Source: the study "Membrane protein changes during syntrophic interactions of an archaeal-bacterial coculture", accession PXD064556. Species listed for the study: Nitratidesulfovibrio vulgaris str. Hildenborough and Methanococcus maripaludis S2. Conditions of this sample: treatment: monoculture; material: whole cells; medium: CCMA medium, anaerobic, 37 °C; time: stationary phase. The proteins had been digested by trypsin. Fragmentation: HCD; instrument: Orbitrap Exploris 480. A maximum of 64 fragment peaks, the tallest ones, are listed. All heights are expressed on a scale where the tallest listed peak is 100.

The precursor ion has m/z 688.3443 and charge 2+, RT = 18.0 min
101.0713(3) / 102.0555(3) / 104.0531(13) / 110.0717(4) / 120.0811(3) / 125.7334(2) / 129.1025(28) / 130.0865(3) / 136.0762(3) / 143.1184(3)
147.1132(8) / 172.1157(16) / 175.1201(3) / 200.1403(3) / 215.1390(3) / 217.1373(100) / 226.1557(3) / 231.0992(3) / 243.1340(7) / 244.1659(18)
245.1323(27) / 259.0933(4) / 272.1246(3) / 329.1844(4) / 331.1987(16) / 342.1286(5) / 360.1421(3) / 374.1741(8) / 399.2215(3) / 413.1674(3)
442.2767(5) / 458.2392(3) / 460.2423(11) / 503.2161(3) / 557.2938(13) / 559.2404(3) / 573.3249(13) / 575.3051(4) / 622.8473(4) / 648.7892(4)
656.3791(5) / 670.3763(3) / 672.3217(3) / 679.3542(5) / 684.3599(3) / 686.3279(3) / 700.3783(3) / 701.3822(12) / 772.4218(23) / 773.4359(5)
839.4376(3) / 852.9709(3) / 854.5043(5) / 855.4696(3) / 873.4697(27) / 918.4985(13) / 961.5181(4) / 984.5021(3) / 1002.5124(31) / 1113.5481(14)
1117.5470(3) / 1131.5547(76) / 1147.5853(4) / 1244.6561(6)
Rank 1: MIEETAQIESPK [secure]
Theoretical neutral mass: 1374.6701 Da; Intensity explained: 75%; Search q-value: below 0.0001; Organism: Methanococcus maripaludis; Measured neutral mass: 1374.674 Da
Ion assignments: 147.1132 y1+ | 244.1659 y2+ | 331.1987 y3+ | 460.2423 y4+ | 573.3249 y5+ | 701.3822 y6+ | 772.4218 y7+ | 873.4697 y8+ | 1002.5124 y9+ | 1131.5547 y10+ | 245.1323 b2+ | 374.1741 b3+ | 503.2161 b4+ | 129.1025 y1-H2O+ | 130.0865 y1-NH3+ | 226.1557 y2-H2O+ | 684.3599 y6-NH3+ | 984.5021 y9-H2O+ | 1113.5481 y10-H2O+ | 217.1373 a2+ | 215.1390 internal IE-CO | 231.0992 internal ET | 243.1340 internal IE | 259.0933 internal EE | 342.1286 internal EET-H2O | 360.1421 internal EET | 101.0713 imm Q | 102.0555 imm E | 104.0531 imm M